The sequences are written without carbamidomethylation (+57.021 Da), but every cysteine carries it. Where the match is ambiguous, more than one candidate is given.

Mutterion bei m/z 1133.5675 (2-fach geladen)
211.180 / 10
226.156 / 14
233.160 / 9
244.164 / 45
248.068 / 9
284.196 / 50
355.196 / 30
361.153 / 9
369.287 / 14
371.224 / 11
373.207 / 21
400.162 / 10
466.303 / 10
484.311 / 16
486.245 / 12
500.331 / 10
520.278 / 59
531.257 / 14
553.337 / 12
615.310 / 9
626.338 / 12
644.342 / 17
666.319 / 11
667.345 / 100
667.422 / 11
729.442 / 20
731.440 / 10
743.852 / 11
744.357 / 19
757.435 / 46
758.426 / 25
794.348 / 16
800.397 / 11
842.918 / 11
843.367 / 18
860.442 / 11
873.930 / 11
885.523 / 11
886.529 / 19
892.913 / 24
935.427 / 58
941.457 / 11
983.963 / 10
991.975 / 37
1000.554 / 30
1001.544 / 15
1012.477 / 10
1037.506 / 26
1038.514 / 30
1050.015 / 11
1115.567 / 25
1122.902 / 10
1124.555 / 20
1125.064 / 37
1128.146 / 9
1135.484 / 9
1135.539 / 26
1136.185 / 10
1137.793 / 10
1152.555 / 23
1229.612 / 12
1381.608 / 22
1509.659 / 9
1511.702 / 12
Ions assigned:
| m/z | ion |
|---|---|
| 244.16 | y2 +PK |
| 373.21 | y3 +E |
| 520.28 | y4 +F |
| 667.35 | y5 +F |
| 1037.51 | y8 +PCI |
| 1381.61 | y11 +DDN |
| 935.43 | y15^2+ |
| 991.98 | y16^2+ +I |
| 284.20 | b3 +GLL |
| 484.31 | b5 +IS |
| 644.34 | b6 +C |
| 757.44 | b7 +I |
| 885.52 | b8 +K |
| 1000.55 | b9 +D |
| 1115.57 | b10 +D |
| 1229.61 | b11 +N |
| 615.31 | b11^2+ |
| 743.85 | b13^2+ +PC |
| 800.40 | b14^2+ +I |
| 873.93 | b15^2+ +F |
| 226.16 | y2-18 |
| 355.20 | y3-18 |
| 466.30 | b5-18 |
| 626.34 | b6-18 |
| 1124.56 | prec-18^2+ |
| 1125.06 | prec-17^2+ |
| 248.07 | SC internal |
| 361.15 | ISC internal |
| 794.35 | PCIFFE internal |
| 744.36 | b13^2+ iso1 |
| 1038.51 | y8 iso1 |
First choice: GLLISCIKDDNPCIFFEPK, medium, 80%; else GLLLSCIKDDNPCIFFEPK, very low, 20%
These differ only by I and L, which have the same mass.
Precursor neutral mass: 2265.120 Da

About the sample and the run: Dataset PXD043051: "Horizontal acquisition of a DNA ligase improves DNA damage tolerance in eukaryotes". The sample was sourced from Adineta vaga. Sample details: material: whole animal soluble protein extract. enzyme=trypsin. Tandem mass spectra were obtained on timsTOF Pro.